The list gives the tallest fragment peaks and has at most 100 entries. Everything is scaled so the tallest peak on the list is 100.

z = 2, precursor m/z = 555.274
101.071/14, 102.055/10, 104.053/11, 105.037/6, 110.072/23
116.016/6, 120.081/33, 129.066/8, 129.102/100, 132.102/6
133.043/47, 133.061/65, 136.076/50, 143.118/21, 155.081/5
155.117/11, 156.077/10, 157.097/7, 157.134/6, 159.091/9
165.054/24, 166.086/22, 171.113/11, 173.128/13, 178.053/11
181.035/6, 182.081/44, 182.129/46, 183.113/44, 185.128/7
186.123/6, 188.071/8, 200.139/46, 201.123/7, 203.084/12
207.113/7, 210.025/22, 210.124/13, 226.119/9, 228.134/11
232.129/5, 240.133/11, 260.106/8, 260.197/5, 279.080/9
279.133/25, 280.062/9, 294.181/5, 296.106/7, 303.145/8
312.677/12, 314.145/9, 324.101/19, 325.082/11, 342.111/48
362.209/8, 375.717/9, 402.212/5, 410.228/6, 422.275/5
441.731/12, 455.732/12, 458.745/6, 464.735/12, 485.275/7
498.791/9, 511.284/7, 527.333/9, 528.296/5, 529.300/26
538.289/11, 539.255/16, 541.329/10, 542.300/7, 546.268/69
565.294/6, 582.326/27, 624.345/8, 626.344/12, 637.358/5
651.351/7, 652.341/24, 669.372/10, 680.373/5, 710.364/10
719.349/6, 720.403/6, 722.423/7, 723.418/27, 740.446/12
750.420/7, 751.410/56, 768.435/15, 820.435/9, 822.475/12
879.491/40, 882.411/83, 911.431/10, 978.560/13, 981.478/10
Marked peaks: y1 +Y at 182.081, y2 +C[Carbamidomethyl] at 342.111, y5 +RIV at 710.364, y7 +GD at 882.411, y8 +V at 981.478, b2 +QV at 228.134, b6 at 669.372, b7 +V at 768.435, b8++ +C[Carbamidomethyl] at 464.735, y2-H2O at 324.101, b2-H2O at 210.124, b5-NH3 at 539.255, b6-H2O at 651.351, b6-NH3 at 652.341, b7-H2O at 750.420, b7-NH3 at 751.410, b7-H2O++ at 375.717, b8-NH3 at 911.431, b8-H2O++ at 455.732, a1 at 101.071, a2 at 200.139, precursor-H2O++ at 546.268, Imm-C(cam) at 133.043, Imm-Y at 136.076
Possible sequences:
- QVGDRIVC[Carbamidomethyl]Y | high, 99%
PTMs: carbamidomethylation on C8; Chemical formula: C47H76N14O15S; Matched intensity: 38%; From protein: Translation initiation factor IF-2, mitochondrial (MTIF2, P46199); Position in protein: 704-712; Precursor neutral mass: 1108.533 Da

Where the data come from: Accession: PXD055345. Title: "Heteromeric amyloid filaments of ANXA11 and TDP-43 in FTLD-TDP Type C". Sampled organism(s): Homo sapiens. Sample conditions: material: prefrontal cortex, sarkosyl-insoluble filament extract; clinical group: FTLD-TDP type C; extract: sarkosyl-insoluble, chymotrypsin digest; fraction: 2. The protease used was chymotrypsin. Instrument = Q Exactive Plus; fragmentation = HCD.